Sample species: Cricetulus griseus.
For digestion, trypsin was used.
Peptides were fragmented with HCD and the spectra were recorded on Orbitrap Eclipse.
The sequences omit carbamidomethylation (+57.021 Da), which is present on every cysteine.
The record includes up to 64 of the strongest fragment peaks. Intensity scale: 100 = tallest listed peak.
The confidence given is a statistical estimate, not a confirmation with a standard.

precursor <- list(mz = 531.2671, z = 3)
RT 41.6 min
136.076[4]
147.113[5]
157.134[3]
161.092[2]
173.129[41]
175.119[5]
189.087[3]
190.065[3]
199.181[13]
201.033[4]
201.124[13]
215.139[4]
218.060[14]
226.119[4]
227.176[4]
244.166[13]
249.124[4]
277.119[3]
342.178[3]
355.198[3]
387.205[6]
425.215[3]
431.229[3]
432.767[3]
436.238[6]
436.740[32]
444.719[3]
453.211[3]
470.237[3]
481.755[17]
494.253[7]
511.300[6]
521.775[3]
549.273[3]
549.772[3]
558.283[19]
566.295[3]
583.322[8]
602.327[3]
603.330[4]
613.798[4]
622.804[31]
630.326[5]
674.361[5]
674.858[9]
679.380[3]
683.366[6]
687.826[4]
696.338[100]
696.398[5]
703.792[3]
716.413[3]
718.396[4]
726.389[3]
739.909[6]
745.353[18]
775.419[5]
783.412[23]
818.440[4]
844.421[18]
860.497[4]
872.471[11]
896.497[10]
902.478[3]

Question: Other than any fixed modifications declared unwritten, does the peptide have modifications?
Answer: No, none to report.

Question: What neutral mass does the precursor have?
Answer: The value is 1590.779 Da, the product of (m/z − 1.00728) and 3.

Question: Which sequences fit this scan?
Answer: SLFEQVDREQQGR
Assignment confidence: 99%
Not ruled out: none

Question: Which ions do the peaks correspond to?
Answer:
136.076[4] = unknown
147.113[5] = unknown
157.134[3] = unknown
161.092[2] = unknown
173.129[41] = a2
175.119[5] = y1
189.087[3] = unknown
190.065[3] = unknown
199.181[13] = unknown
201.033[4] = unknown
201.124[13] = b2
215.139[4] = unknown
218.060[14] = unknown
226.119[4] = unknown
227.176[4] = unknown
244.166[13] = unknown
249.124[4] = int. FE-CO
277.119[3] = int. FE
342.178[3] = unknown
355.198[3] = unknown
387.205[6] = y6 2+
425.215[3] = unknown
431.229[3] = unknown
432.767[3] = unknown
436.238[6] = unknown
436.740[32] = unknown
444.719[3] = y7 2+
453.211[3] = unknown
470.237[3] = unknown
481.755[17] = unknown
494.253[7] = y8 2+
511.300[6] = unknown
521.775[3] = unknown
549.273[3] = y9-H2O 2+
549.772[3] = y9-NH3 2+
558.283[19] = y9 2+
566.295[3] = unknown
583.322[8] = unknown
602.327[3] = unknown
603.330[4] = unknown
613.798[4] = y10-H2O 2+
622.804[31] = y10 2+
630.326[5] = unknown
674.361[5] = unknown
674.858[9] = unknown
679.380[3] = unknown
683.366[6] = unknown
687.826[4] = y11-NH3 2+
696.338[100] = y11 2+
696.398[5] = unknown
703.792[3] = unknown
716.413[3] = unknown
718.396[4] = unknown
726.389[3] = unknown
739.909[6] = unknown
745.353[18] = unknown
775.419[5] = unknown
783.412[23] = unknown
818.440[4] = unknown
844.421[18] = unknown
860.497[4] = unknown
872.471[11] = unknown
896.497[10] = unknown
902.478[3] = unknown
Probable co-eluting peptide: ILQNNLLGSQGAHVK (3+), giving 147.113 = y1; 227.176 = b2; 511.300 = y5; 583.322 = b5; 726.389 = y7; 783.412 = y8; 896.497 = y9